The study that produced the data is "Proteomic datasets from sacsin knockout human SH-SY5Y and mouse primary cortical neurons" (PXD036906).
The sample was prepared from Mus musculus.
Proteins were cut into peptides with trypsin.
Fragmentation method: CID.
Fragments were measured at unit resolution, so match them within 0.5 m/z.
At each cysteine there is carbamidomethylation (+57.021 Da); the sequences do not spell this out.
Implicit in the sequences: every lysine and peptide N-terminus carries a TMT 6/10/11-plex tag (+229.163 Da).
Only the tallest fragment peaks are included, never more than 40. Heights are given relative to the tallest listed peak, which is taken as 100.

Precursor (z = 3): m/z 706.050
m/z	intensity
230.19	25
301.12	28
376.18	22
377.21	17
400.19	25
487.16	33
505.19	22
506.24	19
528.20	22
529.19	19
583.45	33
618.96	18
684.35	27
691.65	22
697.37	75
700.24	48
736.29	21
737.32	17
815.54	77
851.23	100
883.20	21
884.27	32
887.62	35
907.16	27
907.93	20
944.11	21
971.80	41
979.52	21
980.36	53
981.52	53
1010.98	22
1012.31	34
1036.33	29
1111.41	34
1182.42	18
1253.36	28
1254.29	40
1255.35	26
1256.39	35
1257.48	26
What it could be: {"LGSRPQPAEAYTEAIQR": "very strong, 99%"}
Modified residues: only the fixed ones | Elemental formula: C89[13C]4H151N26[15N]O29 | Theoretical neutral mass: 2115.1276 Da | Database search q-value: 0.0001 | Source protein: E3 ubiquitin-protein ligase HECTD3 (Hectd3, Q3U487) | Species: Mus musculus | Residues whose order the peaks leave open: S3-A8, Y11-A14
Peak identities: 400.19 [b2]; 487.16 [y4 or b3]; 583.45 [b9(2+)]; 618.96 [b10(2+)]; 691.65 [b11-H2O(2+) or b11-NH3(2+)]; 815.54 [y14(2+) or b13(2+)]; 851.23 [b14(2+)]; 887.62 [y16(2+)]; 907.16 [b15(2+)]; 971.80 [b16(2+)]; 1036.33 [b8]